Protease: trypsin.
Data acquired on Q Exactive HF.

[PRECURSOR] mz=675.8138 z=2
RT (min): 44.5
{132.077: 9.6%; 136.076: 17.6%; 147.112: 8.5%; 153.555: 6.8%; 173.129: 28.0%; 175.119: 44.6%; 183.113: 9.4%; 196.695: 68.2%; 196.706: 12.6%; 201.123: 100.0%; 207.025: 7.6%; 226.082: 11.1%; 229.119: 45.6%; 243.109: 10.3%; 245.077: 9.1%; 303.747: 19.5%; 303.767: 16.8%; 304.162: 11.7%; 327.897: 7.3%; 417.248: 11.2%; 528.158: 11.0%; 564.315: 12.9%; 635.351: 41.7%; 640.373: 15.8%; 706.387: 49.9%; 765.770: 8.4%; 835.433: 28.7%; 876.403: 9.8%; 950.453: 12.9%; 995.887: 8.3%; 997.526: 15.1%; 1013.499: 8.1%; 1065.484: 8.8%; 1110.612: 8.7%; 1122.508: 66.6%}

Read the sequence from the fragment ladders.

The precursor appears at m/z 675.8138 with charge 2+; its neutral mass is 1349.613 Da.

With water plus a proton (19.018) as the starting point, the y ladder from the C-terminus reads:
y1 175.119: +156.101 = R
y2 304.162: +129.043 = E
y3 417.248: +113.086 = L/I
y4 564.315: +147.067 = F
y5 635.351: +71.036 = A
y6 706.387: +71.036 = A
y7 835.433: +129.046 = E
y8 950.453: +115.020 = D
y9 1065.484: +115.031 = D
y10 1122.508: +57.024 = G
Delta (MH+ - last y): 228.11 = a mass that would fit D + L/I, or E + V, or M + P

That gives [gap 228.11]GDDEAAFLER; these steps do not settle the rest. Mass does not tell L from I, so L stands for either.

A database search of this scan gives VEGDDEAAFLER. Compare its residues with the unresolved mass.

VE weighs 228.111, for the gap of 228.11.
Peptide mass: 1349.610 Da (calculated).

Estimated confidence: 99%
Fragment annotation: 175.119 = y1 | 201.123 = a2 | 229.119 = b2 | 245.077 = int. DE | 304.162 = y2 | 417.248 = y3 | 564.315 = y4 | 635.351 = y5 | 706.387 = y6 | 835.433 = y7 | 950.453 = y8 | 1065.484 = y9 | 1122.508 = y10